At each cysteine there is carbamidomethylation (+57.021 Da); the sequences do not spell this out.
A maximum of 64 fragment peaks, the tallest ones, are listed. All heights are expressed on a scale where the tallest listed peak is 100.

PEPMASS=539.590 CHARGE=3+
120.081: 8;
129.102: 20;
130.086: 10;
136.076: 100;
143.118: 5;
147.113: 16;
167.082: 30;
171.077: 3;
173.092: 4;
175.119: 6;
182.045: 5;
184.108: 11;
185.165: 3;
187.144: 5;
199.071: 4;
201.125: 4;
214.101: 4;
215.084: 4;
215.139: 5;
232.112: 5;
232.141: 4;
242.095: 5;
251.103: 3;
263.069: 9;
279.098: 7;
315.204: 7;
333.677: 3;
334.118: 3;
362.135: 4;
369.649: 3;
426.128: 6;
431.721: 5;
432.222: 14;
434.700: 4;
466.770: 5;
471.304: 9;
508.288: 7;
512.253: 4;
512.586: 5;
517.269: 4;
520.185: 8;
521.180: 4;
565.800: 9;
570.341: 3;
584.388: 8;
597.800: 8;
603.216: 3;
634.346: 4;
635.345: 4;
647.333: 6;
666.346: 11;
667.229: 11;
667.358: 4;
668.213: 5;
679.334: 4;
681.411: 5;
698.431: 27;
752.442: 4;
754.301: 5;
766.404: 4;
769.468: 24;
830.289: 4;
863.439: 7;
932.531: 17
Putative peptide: QMYDM[Oxidation]YANLRPAK
Confidence in the match: 80%
Other possibilities: QMYDM[Oxidation]YANIRPAK (confidence 15%)
These differ only by I and L, which have the same mass.
Neutral mass: 1615.748 Da
Marked peaks for the leading candidate: y1-H2O (129.10); y1-NH3 (130.09); imm. Y (136.08); y1 (147.11); y2-NH3 (201.13); a2 (232.11); b2-H2O (242.10); internal YD-CO (251.10); internal DM[Oxidation] (263.07); internal YD (279.10); y3 (315.20); y8(2+) (466.77); y4 (471.30); b4-H2O (520.19); y10-CH4SO(2+) (565.80); y5 (584.39); y10(2+) (597.80); y11-CH4SO(2+) (647.33); y11(2+) (679.33); y6-NH3 (681.41); y6 (698.43); y7-NH3 (752.44); y7 (769.47); b6-H2O (830.29); y8 (932.53)

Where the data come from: Sample details: organism: Metallosphaera javensis and Candidatus Micrarchaeota ARM-1; material: whole cells; treatment: co-culture with symbiont ARM-1. The digestion used trypsin. Recorded with HCD fragmentation (instrument: Orbitrap Exploris 480).